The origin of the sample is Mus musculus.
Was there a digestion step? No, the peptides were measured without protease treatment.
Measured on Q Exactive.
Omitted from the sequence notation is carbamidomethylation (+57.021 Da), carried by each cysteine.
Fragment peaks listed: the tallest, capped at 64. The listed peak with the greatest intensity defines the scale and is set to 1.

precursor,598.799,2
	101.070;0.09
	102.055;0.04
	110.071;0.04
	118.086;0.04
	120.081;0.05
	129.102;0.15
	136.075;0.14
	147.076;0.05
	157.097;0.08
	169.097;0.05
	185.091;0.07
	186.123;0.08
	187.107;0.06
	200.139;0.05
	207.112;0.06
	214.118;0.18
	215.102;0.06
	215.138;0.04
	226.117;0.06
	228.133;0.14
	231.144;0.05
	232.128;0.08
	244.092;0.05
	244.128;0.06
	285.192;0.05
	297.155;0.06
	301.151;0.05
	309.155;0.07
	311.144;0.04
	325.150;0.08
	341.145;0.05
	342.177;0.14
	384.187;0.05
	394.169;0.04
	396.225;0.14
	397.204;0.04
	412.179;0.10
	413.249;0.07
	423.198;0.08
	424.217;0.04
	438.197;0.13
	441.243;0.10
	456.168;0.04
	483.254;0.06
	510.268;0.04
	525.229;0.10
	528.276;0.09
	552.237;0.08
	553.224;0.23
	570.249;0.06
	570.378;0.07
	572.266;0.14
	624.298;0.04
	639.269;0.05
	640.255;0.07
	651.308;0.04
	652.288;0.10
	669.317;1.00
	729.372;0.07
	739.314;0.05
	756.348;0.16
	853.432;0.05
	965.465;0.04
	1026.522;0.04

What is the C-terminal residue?
Valine (V)

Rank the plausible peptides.
GGVQVSPPNENV
Probability: 0.99

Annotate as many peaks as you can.
118.09 y(1)+, 232.13 y(2)+, 572.27 y(5)+, 669.32 y(6)+, 756.35 y(7)+, 214.12 b(3)+, 342.18 b(4)+, 441.24 b(5)+, 528.28 b(6)+, 965.47 b(10)+, 215.10 y(2)-NH3+, 651.31 y(6)-H2O+, 652.29 y(6)-NH3+, 739.31 y(7)-NH3+, 325.15 b(4)-NH3+, 424.22 b(5)-NH3+, 510.27 b(6)-H2O+, 186.12 a(3)+, 413.25 a(5)+, 129.10 internal GV-CO, 157.10 internal GV, 169.10 internal VS-H2O, 185.09 internal SP, 187.11 internal VS, 200.14 internal VQ-CO, 228.13 internal VQ, 244.09 internal NE, 309.16 internal PPN, 341.15 internal PNE, 438.20 internal PPNE, 552.24 internal PPNEN, 101.07 Q immonium, 102.06 E immonium

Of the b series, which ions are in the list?
b3, b4, b5, b6 and b10.

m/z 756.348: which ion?
The identity of the m/z 756.348 peak is y(7)+: the last 7 residues (SPPNENV), charge 1+.